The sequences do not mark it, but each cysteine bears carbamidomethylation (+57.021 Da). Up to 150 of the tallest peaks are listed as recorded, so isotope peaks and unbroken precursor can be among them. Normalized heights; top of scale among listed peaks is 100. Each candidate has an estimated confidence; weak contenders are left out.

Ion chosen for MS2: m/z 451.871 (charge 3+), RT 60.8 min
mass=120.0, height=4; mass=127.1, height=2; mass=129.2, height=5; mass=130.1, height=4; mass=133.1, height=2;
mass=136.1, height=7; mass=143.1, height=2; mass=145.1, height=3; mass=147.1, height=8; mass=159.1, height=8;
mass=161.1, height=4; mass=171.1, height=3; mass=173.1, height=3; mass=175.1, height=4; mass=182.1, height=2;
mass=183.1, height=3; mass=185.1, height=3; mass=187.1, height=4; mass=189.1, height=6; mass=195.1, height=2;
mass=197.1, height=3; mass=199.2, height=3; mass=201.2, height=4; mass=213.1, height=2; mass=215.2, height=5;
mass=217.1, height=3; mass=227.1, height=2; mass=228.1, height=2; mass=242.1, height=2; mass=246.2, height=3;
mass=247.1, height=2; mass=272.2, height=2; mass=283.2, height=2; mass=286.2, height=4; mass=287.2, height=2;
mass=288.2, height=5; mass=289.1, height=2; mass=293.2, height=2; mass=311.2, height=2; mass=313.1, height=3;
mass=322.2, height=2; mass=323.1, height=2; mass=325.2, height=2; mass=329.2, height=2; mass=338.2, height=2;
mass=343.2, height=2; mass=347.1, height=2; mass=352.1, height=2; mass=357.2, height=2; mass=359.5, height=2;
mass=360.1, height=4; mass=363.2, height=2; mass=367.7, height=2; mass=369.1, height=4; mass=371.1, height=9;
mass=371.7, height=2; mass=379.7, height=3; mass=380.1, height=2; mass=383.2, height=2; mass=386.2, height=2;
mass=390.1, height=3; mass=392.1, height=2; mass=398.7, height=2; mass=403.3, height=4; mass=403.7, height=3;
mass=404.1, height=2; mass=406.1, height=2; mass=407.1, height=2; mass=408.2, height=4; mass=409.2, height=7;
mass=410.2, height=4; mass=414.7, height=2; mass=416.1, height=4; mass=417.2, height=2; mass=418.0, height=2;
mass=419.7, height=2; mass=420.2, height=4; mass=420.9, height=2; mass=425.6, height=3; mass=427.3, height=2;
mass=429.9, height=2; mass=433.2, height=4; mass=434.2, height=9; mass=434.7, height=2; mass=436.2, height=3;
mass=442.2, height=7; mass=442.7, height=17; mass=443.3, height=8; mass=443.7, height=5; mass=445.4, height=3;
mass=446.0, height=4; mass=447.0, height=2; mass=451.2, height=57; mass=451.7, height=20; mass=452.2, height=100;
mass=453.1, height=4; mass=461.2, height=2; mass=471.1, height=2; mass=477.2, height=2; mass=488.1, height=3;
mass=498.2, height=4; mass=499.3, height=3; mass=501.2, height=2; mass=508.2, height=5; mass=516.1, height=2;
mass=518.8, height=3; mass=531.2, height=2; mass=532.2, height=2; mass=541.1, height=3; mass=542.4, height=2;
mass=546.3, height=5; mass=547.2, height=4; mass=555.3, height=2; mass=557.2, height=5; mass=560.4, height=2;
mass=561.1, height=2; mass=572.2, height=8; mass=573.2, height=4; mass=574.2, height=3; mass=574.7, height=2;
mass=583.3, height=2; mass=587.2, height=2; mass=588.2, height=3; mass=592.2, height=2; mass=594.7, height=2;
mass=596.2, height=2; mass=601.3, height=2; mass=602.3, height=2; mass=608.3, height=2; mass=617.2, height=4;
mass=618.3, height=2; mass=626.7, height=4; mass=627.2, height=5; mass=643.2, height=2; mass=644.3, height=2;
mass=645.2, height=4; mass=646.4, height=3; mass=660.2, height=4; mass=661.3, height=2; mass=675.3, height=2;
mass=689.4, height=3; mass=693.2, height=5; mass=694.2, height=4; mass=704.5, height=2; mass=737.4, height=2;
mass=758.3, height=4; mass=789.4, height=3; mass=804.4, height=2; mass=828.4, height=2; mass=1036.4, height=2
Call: TSEDDIM[+15.9949]YHVK - 99%
Modified residues: oxidation on M7
Elemental formula: C57H88N14O22S
Calculated mass: 1352.5918 Da
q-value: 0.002
Taxon: Mus musculus
Neutral mass: 1352.591 Da
Fragment assignments: 147.1 y1, 246.2 y2, 383.2 y3, 546.3 y4, 693.2 y5, 347.1 y5^2, 403.7 y6^2, 461.2 y7^2, 1036.4 y8, 518.8 y8^2, 583.3 y9^2, 627.2 y10^2, 189.1 b2, 433.2 b4, 129.2 y1-H2O, 161.1 a2, 136.1 imm. Y

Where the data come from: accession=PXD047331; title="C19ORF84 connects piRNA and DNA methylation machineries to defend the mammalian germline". Biological source: Mus musculus. HA immunoprecipitation, on-bead/in-solution tryptic digestion, StageTip cleanup; 50 cm EASY-Spray C18, 190 min gradient on Ultimate 3000 coupled to Orbitrap Fusion Lumos, HCD with ion trap MS2. Digestion: trypsin. Note that the data were acquired on Orbitrap Fusion Lumos with HCD fragmentation. MS2 resolution: low (0.5 m/z tolerance).